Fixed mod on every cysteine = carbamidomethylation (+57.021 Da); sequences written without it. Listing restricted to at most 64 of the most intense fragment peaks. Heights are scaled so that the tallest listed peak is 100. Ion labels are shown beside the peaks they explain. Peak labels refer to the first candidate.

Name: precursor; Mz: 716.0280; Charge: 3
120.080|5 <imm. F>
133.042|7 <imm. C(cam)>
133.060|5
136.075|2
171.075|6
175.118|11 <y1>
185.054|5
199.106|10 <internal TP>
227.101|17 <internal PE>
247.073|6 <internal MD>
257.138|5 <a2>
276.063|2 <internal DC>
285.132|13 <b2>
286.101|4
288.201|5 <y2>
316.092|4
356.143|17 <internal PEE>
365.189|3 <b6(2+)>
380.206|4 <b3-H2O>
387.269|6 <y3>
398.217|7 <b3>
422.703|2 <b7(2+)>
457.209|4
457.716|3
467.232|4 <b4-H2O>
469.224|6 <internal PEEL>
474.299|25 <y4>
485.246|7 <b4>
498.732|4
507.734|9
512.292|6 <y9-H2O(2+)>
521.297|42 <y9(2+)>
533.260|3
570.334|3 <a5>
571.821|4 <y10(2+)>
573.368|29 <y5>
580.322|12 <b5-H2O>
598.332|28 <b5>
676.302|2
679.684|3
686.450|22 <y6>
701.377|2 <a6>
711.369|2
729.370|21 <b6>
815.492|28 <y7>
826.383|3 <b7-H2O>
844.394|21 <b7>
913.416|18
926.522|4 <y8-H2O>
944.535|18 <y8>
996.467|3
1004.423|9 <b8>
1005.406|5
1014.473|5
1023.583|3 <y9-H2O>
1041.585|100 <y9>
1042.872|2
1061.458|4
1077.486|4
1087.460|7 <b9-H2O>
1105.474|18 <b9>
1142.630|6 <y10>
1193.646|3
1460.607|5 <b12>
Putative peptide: HFLSLMDCTPEELVSVIR (confidence 99%)
Modifications: only the fixed ones
Formula: C94H152N24O29S2
Calculated monoisotopic mass: 2145.0598 Da
Precursor error: +1.1 ppm
Stretches of unproven order: H1-F2

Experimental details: The peptides come from proteins digested with trypsin. Fragmentation by HCD; spectra measured on Orbitrap Exploris 480.